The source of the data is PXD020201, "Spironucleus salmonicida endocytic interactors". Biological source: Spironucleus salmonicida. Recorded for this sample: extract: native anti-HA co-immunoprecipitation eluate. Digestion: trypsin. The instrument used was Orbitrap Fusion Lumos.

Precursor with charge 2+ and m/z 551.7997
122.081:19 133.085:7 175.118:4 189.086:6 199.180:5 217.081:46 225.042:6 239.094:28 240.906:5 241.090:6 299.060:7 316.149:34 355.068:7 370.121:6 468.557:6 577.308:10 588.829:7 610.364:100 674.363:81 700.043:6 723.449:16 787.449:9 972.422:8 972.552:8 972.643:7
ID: SEVLPAALM(ox)R
ID confidence: 99%
Precursor error: -0.3 ppm
Explained intensity: 69%
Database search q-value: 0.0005
Order not shown by the fragments: S1-E2, A6-M9
Fragment ions:
  610.36 y6-CH4SO+
  674.36 y6+
  217.08 b2+
  316.15 b3+
  723.45 y7-CH4SO+
  577.31 y5+
  787.45 y7+
  189.09 a2+
  175.12 y1+